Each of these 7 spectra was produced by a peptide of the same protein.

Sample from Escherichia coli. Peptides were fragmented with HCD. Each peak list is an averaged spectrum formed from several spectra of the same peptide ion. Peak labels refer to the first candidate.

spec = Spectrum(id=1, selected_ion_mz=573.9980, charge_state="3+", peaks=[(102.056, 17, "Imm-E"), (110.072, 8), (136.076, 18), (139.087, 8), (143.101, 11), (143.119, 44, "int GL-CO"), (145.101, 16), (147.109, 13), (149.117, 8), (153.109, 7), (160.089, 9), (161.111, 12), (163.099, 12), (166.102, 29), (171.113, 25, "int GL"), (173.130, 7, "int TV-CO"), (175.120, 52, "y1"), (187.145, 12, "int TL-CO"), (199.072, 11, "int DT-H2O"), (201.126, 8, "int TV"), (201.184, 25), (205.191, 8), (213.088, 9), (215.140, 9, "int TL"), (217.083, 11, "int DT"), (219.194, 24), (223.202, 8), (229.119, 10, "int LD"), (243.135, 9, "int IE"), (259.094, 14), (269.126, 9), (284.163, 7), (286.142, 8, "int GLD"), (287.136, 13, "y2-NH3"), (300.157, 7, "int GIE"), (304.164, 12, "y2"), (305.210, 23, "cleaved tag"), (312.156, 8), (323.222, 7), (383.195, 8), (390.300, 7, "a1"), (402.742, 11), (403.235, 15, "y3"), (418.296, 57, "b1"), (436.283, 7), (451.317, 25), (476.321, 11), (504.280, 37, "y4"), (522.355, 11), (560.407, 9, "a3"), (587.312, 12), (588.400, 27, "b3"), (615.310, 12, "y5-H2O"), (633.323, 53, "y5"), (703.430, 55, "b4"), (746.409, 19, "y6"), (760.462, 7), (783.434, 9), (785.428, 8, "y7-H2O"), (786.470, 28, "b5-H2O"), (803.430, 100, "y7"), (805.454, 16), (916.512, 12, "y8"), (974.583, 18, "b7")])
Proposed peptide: [iTRAQ8plex]-LGLDTLGIETVER
Conf.: very strong, 99%

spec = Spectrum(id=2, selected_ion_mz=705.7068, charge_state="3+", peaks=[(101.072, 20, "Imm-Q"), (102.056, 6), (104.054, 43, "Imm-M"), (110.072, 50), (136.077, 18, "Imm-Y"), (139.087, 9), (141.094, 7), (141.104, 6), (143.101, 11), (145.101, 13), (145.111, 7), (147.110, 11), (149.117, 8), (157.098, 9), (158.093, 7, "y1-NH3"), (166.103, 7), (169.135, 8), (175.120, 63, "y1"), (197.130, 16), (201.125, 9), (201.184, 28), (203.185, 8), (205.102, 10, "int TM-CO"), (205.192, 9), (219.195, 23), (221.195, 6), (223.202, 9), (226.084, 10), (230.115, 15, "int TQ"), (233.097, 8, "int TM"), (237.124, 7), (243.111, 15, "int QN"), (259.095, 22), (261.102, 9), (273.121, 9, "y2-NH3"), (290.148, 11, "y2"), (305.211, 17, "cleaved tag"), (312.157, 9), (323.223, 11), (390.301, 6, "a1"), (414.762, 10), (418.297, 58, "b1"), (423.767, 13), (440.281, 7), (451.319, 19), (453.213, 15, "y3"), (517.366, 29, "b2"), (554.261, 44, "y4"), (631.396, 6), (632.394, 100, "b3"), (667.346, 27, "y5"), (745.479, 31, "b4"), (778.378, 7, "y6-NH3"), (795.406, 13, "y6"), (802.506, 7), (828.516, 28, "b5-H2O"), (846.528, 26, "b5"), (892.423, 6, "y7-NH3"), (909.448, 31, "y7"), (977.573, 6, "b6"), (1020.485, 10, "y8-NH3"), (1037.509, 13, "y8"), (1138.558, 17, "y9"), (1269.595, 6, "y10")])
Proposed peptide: [iTRAQ8plex]-LVDITMTQNQITYDR
Conf.: very strong, 99%

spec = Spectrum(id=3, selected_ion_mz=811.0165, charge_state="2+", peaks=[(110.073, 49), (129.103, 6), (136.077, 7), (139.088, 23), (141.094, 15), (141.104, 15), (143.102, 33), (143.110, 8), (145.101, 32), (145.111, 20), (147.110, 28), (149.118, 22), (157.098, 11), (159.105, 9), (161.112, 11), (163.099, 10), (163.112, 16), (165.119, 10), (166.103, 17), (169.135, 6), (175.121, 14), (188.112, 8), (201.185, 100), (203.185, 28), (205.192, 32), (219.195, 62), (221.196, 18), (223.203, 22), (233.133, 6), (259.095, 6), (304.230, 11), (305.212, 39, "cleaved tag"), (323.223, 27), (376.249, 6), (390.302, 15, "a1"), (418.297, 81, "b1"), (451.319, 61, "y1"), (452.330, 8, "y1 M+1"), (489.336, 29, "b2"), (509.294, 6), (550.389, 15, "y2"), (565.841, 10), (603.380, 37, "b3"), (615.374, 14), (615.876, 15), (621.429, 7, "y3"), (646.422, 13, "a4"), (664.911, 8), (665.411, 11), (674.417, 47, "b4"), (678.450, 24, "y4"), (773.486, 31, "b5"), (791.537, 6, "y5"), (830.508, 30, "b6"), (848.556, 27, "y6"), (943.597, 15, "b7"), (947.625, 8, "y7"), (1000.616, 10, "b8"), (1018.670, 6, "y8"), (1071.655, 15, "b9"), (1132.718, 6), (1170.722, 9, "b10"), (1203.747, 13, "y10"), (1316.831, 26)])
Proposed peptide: [iTRAQ8plex]-LANAVGIGAVK[iTRAQ8plex]
Conf.: very strong, 99%

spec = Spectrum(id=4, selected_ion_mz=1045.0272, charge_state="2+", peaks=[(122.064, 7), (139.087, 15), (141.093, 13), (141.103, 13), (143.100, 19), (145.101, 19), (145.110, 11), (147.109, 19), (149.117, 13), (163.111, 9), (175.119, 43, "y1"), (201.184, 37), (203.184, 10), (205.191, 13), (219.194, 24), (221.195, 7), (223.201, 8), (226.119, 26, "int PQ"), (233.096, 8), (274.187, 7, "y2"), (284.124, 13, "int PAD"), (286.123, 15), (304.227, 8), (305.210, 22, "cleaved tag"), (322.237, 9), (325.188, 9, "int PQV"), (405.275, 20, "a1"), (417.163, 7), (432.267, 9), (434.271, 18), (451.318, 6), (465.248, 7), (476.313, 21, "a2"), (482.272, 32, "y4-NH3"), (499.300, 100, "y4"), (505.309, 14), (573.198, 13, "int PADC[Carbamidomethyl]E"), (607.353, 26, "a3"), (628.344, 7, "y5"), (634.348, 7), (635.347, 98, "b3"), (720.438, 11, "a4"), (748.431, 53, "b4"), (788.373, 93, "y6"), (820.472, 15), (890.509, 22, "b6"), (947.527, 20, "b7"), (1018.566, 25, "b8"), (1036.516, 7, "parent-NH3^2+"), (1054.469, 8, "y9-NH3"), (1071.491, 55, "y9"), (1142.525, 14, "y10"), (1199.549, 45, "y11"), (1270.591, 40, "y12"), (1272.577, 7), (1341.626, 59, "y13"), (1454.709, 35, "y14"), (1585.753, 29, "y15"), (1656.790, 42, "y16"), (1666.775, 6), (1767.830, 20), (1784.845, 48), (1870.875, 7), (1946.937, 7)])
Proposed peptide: [iTRAQ8plex]-QAMIAAGAPADC[Carbamidomethyl]EPQVR
Conf.: very strong, 99%

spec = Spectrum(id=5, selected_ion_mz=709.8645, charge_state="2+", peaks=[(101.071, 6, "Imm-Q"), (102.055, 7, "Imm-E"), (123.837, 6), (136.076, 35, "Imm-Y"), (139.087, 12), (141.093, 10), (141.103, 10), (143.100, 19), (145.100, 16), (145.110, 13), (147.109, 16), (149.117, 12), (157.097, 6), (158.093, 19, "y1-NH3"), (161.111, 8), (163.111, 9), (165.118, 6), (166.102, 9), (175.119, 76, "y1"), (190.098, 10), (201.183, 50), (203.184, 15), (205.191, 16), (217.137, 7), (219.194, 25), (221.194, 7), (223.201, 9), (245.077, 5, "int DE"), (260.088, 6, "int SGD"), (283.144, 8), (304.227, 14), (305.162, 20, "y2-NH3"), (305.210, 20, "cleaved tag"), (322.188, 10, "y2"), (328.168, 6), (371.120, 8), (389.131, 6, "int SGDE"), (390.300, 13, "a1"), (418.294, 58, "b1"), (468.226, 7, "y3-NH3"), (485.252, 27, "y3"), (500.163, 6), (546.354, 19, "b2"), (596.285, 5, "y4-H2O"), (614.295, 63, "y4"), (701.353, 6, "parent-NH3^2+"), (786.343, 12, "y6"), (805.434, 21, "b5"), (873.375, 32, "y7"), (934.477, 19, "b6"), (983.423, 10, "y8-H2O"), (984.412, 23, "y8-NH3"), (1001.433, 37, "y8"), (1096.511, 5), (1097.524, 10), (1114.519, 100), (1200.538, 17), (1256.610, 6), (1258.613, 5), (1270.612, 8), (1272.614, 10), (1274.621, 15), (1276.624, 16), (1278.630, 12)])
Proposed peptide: [iTRAQ8plex]-LQSGDEYFR
Conf.: very strong, 99%

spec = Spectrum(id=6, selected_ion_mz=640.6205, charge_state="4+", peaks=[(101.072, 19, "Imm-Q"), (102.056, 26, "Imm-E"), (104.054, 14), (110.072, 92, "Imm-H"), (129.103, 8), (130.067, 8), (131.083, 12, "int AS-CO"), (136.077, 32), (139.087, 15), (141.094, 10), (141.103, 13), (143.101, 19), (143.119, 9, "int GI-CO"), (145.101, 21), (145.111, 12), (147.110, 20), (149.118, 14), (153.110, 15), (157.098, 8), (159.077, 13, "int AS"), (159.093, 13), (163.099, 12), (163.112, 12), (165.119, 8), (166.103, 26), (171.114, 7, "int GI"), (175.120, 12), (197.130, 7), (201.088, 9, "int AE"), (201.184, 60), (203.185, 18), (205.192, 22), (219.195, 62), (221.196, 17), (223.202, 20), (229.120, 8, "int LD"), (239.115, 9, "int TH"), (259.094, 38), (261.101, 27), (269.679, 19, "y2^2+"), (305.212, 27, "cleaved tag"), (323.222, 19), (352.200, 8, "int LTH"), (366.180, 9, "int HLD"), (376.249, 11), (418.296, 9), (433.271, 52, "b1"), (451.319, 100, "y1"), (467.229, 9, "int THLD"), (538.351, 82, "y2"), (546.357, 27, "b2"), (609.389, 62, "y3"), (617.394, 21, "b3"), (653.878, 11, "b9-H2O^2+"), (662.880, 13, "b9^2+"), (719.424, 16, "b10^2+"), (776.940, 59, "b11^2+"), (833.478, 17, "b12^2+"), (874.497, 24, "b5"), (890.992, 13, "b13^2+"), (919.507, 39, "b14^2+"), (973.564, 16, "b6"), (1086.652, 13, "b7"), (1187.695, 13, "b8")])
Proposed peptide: [iTRAQ8plex]-QLAEQVLTHLDLN[Deamidated]GIASK[iTRAQ8plex]
Conf.: very strong, 99%

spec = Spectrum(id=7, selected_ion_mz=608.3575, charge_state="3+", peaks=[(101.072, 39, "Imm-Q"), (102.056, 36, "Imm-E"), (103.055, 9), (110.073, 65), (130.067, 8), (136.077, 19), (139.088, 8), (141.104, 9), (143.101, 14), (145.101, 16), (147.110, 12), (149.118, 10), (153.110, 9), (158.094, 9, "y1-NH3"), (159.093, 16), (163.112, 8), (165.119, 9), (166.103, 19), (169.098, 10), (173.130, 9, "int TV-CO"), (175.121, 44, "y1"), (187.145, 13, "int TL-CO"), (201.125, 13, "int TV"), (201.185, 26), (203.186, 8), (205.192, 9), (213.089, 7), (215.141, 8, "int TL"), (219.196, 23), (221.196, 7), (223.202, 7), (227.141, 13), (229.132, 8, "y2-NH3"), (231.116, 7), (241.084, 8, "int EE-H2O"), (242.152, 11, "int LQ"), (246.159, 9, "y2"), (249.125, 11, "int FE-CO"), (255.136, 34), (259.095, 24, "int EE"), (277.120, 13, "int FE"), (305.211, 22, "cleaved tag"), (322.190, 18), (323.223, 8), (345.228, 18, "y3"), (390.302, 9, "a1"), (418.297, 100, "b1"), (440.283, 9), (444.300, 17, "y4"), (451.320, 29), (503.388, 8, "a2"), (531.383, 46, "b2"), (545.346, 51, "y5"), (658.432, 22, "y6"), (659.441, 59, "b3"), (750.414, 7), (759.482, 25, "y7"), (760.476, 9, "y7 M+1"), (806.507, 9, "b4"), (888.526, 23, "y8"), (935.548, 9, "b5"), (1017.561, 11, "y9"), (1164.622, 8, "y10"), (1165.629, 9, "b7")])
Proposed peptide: [iTRAQ8plex]-LLQFEETLTVVAR
Conf.: very strong, 99%

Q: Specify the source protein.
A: Arginine--tRNA ligase (argS, P11875).

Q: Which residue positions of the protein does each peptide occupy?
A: QAMIAAGAPADCEPQVR (13-29), QLAEQVLTHLDLNGIASK (57-74), LQSGDEYFR (217-225), LVDITMTQNQITYDR (231-245), LANAVGIGAVK (420-430), LLQFEETLTVVAR (500-512), LGLDTLGIETVER (564-576).

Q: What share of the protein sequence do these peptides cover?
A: They account for 96 of the protein's 577 residues (17%).